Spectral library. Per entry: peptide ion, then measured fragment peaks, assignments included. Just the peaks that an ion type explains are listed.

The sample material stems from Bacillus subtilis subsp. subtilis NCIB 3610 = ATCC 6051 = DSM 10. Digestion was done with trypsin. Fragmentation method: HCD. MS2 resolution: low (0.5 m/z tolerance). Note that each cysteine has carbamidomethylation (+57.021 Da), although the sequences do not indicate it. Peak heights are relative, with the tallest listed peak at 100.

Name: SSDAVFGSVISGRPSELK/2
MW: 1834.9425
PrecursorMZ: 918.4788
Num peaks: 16
260.21 16 y2
290.14 61 b3
333.14 15 a4
343.13 19 b4-18
361.14 100 b4
362.14 16 b4 M+1
432.15 24 a5
442.13 16 b5-18
460.19 37 b5
573.20 21 y5
688.94 39 y13^2+
786.36 15 y7
873.44 39 y8
986.45 44 y9
1085.55 18 y10
1172.59 26 y11
Conf.: confident

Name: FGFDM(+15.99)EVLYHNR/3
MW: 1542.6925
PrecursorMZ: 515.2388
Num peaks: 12
205.10 41 b2
289.18 38 y2
426.26 84 y3
539.31 30 y8^2+
589.18 93 y4
590.22 36 y4 M+1
596.88 59 y9^2+
699.25 63 y11^2+
702.31 100 y5
703.26 54 y5 M+1
801.30 36 y6
930.40 34 y7
Conf.: confident

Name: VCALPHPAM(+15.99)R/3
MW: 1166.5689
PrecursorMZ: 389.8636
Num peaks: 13
232.03 71 a2
260.15 34 b2
314.42 31 y5^2+
330.87 34 b6-18^2+ or b3
362.82 58 y6^2+
384.09 16 p-18^3+
426.25 76 b4-18
454.77 17 y8^2+
490.18 100 y4
491.16 25 y4 M+1
534.96 38 y9^2+
724.30 56 y6
725.30 18 y6 M+1
Conf.: confident

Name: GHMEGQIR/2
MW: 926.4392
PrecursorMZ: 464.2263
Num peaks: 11
288.05 6 y2
308.17 5 b3-18
326.09 16 b3
416.24 6 y3
435.96 23 y7^2+
455.10 10 b4
473.20 25 y4
602.25 45 y5
603.29 8 y5 M+1
733.27 100 y6
734.26 27 y6 M+1
Conf.: confident

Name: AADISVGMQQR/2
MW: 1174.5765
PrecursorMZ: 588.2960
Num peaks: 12
240.17 9 b3-18
258.09 100 b3
303.11 11 y2
343.19 22 a4
371.24 9 b4
414.14 8 y3-17
431.16 10 y3
458.10 10 b5
562.23 12 y4
619.26 69 y5
718.25 29 y6
805.22 58 y7
Conf.: confident